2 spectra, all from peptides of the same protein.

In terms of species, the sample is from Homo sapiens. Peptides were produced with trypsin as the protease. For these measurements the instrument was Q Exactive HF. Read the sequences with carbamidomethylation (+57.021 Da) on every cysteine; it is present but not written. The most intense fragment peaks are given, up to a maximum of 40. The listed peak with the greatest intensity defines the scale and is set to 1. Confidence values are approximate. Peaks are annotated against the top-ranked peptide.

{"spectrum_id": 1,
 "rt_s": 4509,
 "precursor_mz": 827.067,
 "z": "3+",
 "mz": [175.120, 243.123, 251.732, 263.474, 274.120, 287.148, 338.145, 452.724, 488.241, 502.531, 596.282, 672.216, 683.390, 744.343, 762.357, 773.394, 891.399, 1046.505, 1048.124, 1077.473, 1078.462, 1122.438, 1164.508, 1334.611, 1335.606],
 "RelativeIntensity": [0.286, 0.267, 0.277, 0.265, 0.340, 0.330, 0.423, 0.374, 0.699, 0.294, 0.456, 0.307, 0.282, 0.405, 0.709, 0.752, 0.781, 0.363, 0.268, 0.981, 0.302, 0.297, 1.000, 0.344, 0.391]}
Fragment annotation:
| m/z | ion |
|---|---|
| 175.120 | y1 +R |
| 762.357 | y5 |
| 891.399 | y6 +E |
| 1077.473 | y7 +W |
| 1164.508 | y8 +S |
| 1334.611 | y10 +GL |
| 338.145 | b3 +EAH |
| 773.394 | b8 |
| 452.724 | b9^2 +M |
| 488.241 | b10^2 +A |
| 1046.505 | b11 +A |
| 744.343 | y5-H2O |
| 274.120 | internal SW |
| 1335.606 | y10 13C |
Candidate peptides:
1. EAHLPPGAMAAVGLSWEECK[+42.0106]QR	very strong

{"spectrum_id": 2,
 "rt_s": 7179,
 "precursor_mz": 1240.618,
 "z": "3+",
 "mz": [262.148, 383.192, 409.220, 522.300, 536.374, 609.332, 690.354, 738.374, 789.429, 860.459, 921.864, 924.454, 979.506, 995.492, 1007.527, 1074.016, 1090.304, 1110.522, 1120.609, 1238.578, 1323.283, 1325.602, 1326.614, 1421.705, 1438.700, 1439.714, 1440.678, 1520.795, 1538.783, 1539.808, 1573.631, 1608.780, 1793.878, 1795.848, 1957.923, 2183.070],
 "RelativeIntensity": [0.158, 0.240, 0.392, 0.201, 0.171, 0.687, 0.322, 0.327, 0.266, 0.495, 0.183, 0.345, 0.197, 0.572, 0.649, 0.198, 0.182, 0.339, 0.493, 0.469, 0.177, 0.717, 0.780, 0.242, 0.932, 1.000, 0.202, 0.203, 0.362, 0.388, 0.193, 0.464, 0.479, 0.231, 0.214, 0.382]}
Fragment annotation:
| m/z | ion |
|---|---|
| 262.148 | y2 +SR |
| 409.220 | y3 +F |
| 522.300 | y4 +L |
| 609.332 | y5 +S |
| 738.374 | y6 +E |
| 924.454 | y7 +W |
| 995.492 | y8 +A |
| 1110.522 | y9 +D |
| 1238.578 | y10 +Q |
| 1325.602 | y11 +S |
| 1438.700 | y12 +L |
| 1608.780 | y14 +GI |
| 1793.878 | y16 +GQ |
| 690.354 | b7 |
| 789.429 | b8 +V |
| 860.459 | b9 +A |
| 1007.527 | b10 +F |
| 1120.609 | b11 +L |
| 1538.783 | b15 |
| 383.192 | internal PLGD |
| 1326.614 | y11 13C |
| 1439.714 | y12 13C |
Candidate peptides:
1. GHPLGDIVAFLTSTEPQYGQGILSQDAWESLFSR	very strong

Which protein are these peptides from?
Fatty acid synthase (FASN, P49327).